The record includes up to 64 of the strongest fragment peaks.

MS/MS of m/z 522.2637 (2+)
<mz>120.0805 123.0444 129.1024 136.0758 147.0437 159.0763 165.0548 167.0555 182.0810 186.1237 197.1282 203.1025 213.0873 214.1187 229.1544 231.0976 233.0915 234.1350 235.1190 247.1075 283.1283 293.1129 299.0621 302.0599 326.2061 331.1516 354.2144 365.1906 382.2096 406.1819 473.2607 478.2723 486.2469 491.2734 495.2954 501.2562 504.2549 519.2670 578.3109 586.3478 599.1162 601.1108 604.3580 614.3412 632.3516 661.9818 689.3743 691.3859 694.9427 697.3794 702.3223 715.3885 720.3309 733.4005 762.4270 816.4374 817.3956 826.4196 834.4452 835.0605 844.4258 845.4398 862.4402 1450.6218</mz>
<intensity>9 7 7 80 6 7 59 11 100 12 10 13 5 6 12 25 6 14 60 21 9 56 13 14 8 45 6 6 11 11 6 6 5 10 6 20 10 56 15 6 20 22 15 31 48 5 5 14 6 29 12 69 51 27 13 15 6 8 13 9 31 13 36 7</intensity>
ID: HPNGILTEY
Assignment confidence: 99%
PTMs: none
Calculated monoisotopic mass: 1042.5084 Da
Error: +4.3 ppm
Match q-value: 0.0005
Species: Homo sapiens
Observed mass: 1042.513 Da
Peak labels:
182.08: y1
136.08: immonium Y
715.39: b7-H2O
235.12: b2
293.11: y2-H2O
519.27: b5
632.35: b6
331.15: b3-H2O
862.44: b8
614.34: b6-H2O
844.43: b8-H2O
733.40: b7
231.10: int. TE
501.26: b5-H2O
604.36: a6
203.10: int. TE-CO
834.45: a8
382.21: int. PNGI
406.18: b4
491.27: a5
495.30: int. PNGIL
213.09: int. TE-H2O

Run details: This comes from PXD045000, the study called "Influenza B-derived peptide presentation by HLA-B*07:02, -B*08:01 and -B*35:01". Source species: Homo sapiens. Experimental condition: strain: C1R.B*35:01; material: B-lymphoblastoid cells; genotype: transfected with HLA-B*35:01; treatment: uninfected; extract: HLA class I peptides immunopurified with W6/32 antibody; fraction: pool 7. The workflow contained no protease digestion step. The instrument in this experiment was Q Exactive.